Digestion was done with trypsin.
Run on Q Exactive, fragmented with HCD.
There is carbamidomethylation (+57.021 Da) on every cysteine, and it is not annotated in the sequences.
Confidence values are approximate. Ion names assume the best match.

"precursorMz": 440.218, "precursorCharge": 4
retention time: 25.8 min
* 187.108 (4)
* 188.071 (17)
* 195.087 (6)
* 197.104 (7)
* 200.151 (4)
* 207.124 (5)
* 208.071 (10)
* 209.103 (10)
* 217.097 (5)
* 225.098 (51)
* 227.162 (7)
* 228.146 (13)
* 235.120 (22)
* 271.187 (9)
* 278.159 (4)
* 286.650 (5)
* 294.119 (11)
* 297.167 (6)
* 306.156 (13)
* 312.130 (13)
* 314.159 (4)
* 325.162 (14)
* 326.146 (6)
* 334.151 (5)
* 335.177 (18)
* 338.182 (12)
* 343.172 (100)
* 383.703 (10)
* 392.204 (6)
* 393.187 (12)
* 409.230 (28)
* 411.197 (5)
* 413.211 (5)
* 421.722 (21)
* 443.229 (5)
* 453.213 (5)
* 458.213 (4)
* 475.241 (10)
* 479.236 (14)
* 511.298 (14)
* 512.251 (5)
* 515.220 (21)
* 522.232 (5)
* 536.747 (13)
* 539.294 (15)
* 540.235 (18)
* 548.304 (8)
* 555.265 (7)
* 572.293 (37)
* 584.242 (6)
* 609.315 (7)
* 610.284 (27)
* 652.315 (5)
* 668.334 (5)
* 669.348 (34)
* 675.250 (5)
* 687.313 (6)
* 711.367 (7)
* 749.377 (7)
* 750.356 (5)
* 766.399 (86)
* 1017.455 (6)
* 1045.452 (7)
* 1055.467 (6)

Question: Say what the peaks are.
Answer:
- 338.182: y2 +YR
- 475.241: y3 +H
- 572.293: y4 +P
- 286.650: y4 2+
- 669.348: y5 +P
- 335.177: y5 2+
- 766.399: y6 +P
- 383.703: y6 2+
- 225.098: b2 +SH
- 312.130: b3 +S
- 411.197: b4 +V
- 540.235: b5 +E
- 687.313: b6 +F
- 458.213: y3-NH3
- 555.265: y4-NH3
- 652.315: y5-NH3
- 749.377: y6-NH3
- 479.236: y8-NH3 2+
- 294.119: b3-H2O
- 393.187: b4-H2O
- 522.232: b5-H2O
- 197.104: a2
- 187.108: int(SV)
- 207.124: int(HP-CO)
- 209.103: int(AH)
- 235.120: int(HP)
- 306.156: int(PAH)

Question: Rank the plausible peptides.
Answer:
1. SHSVEFPAHPPPHYR, almost certain

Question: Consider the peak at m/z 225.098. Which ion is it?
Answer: Identity of m/z 225.098: b2 - the first 2 residues (SH), charge 1+.

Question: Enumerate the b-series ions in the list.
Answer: b2, b3, b4, b5 and b6.

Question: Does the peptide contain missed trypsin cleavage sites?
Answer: Zero missed sites.